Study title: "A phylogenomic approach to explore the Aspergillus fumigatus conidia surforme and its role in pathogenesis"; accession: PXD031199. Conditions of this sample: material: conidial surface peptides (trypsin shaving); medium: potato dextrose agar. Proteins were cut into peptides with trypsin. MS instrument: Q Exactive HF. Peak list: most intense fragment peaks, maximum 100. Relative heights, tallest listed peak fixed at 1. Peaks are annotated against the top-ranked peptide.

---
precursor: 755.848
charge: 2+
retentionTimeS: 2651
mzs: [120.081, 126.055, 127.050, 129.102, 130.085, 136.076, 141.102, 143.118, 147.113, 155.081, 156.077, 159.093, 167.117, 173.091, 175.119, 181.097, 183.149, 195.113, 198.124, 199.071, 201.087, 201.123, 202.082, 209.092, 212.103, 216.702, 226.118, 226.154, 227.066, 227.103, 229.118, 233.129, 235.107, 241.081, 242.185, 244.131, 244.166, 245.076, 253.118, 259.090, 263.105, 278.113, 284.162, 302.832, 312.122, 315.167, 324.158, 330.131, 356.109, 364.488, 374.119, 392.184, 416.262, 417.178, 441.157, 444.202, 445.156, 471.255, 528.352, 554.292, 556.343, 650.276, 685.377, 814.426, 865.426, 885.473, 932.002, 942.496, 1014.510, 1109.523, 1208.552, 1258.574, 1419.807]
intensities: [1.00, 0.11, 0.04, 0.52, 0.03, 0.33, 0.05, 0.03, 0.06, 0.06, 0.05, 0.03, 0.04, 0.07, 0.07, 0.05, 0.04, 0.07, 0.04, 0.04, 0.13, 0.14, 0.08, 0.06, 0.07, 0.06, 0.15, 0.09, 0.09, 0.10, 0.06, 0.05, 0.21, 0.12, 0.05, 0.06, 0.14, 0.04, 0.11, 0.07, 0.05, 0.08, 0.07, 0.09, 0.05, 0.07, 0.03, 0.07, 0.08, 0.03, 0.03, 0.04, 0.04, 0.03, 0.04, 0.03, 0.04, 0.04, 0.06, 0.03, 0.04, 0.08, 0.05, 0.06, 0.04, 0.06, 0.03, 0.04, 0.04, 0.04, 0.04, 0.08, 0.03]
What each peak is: 253.12: y2 +FS, 242.19: b2 +IK, 556.34: b5 +SNI, 685.38: b6 +E, 814.43: b7 +E, 885.47: b8 +A, 1014.51: b9 +E, 1258.57: b11 +ED, 235.11: y2-H2O, 528.35: a5, 315.17: int SNI, 330.13: int EEA, 356.11: int EED-H2O, 374.12: int EED, 445.16: int AEED, 120.08: F immonium
Best hit: IKSNIEEAEEDFS 99%
Molecular formula: C64H99N15O27
Calculated monoisotopic mass: 1509.6835 Da
Explained intensity: 33%
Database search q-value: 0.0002
Order taken from the database: I1-K2, S3-I5, E10-D11, F12-S13